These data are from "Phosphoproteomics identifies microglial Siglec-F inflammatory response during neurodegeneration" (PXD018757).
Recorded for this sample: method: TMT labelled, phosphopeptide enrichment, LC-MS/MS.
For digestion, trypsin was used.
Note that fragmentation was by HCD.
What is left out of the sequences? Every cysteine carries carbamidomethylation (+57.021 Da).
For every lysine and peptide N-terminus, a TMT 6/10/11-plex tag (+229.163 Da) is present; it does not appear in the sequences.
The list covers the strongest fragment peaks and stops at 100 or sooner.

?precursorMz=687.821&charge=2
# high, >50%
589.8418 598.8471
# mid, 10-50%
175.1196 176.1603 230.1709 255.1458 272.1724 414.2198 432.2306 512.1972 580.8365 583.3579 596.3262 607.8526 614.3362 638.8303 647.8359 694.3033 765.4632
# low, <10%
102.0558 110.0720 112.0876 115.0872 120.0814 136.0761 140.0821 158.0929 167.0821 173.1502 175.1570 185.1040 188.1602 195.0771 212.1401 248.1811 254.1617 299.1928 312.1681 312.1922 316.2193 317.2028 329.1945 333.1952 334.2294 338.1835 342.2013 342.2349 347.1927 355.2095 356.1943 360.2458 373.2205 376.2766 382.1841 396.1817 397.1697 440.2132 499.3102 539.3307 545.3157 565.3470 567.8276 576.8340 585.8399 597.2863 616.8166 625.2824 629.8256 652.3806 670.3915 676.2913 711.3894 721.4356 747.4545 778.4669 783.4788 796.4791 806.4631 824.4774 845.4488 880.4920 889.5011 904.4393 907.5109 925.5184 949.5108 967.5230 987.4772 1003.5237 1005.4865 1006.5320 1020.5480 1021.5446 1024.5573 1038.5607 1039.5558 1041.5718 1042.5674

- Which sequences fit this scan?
  1. S[Phospho]DIS[Phospho]PLTPR (0.99)

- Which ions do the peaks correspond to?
  * 272.1724 = y2
* 583.3579 = y5
* 638.8303 = parent-H3PO4(2+)
* 255.1458 = y2-NH3
* 230.1709 = intact tag
* 694.3033 = b4-H3PO4
* 175.1196 = y1
* 765.4632 = y7-H3PO4
* 414.2198 = b2-H3PO4
* 512.1972 = b2
* 373.2205 = y3
* 652.3806 = y6-H3PO4
* 565.3470 = y5-H2O
* 112.0876 = imm. R-NH3
* 397.1697 = b1
* 356.1943 = y3-NH3
* 597.2863 = a3
* 880.4920 = y8-H3PO4
* 158.0929 = y1-NH3
* 625.2824 = b3
* 355.2095 = y3-H2O
* 254.1617 = y2-H2O
* 312.1922 = internal PLT
* 904.4393 = b6-H3PO4
* 1005.4865 = b7-H3PO4

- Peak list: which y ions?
  y1, y2, y3 and y5.

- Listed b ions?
  b1, b2 and b3.

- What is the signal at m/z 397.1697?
  The peak at m/z 397.1697 comes from b1, that is, the first residue (S), charge 1+.

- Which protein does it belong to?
  Microtubule-associated protein 1B (Map1b, P14873), residues 1778 to 1786.